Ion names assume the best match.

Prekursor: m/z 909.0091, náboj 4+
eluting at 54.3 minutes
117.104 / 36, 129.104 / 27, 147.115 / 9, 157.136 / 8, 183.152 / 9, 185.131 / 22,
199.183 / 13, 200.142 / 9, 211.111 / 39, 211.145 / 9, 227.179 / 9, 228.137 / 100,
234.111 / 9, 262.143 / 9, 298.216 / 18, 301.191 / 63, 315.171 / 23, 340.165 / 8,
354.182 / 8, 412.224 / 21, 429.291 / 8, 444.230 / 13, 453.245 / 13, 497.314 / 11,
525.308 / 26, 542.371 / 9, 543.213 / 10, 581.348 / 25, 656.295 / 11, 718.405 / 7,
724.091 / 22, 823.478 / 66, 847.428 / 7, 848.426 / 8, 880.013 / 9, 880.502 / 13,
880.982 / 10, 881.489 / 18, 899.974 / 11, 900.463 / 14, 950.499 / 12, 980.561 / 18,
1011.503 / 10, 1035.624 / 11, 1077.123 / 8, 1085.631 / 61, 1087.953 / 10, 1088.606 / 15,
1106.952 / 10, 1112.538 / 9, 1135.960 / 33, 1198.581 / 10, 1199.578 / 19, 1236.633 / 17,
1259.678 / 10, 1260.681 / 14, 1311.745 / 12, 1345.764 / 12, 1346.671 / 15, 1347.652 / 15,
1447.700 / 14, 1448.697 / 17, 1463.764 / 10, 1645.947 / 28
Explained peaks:
129.10 → y1-H2O
147.12 → y1
157.14 → int(AL-CO)
183.15 → int(LP-CO)
185.13 → int(AL)
199.18 → int(LI-CO)
200.14 → a2
211.11 → b2-NH3
211.15 → int(LP)
227.18 → int(LI)
228.14 → b2
301.19 → y3
315.17 → b3
340.17 → int(PGNA)
354.18 → b4-H2O
412.22 → int(PLSN)
429.29 → y4
525.31 → int(PLSNI)
542.37 → y5
724.09 → y20+++
823.48 → y15++
880.01 → y16++
880.98 → b18++
881.49 → b18++ iso1
950.50 → b28+++
980.56 → y18++
1035.62 → y9
1077.12 → y20-NH3++
1085.63 → y20++
1087.95 → y31+++
1106.95 → y32+++
1135.96 → y33+++
1311.75 → y25++
1463.76 → b15
1645.95 → y15
First choice: VQSGPDADIKPGNALPLSNIPEGTLIHNIELKPGK, probable, 90%
Mods: none
Elemental formula: C161H266N44O51
Monoisotopic mass: 3631.9574 Da
Precursor mass error: +13.7 ppm
Bond coverage: 15 of 34
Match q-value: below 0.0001
Source protein: Large ribosomal subunit protein uL2 (rplB, A0AB35G078)
Taxon: Leuconostoc gelidum
Order not fixed by the main ion series: V1-Q2, P5-K10, P11-L15, P16-L17, P21-I26, H27-N28, I29-E30, P33-G34

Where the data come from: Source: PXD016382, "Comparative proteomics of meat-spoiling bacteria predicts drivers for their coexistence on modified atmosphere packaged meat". Recorded for this sample: material: bacterial cells; medium: meat simulation medium; time: exponential growth phase. Proteolysis was carried out with trypsin. Spectra were recorded on Q Exactive HF-X using HCD fragmentation.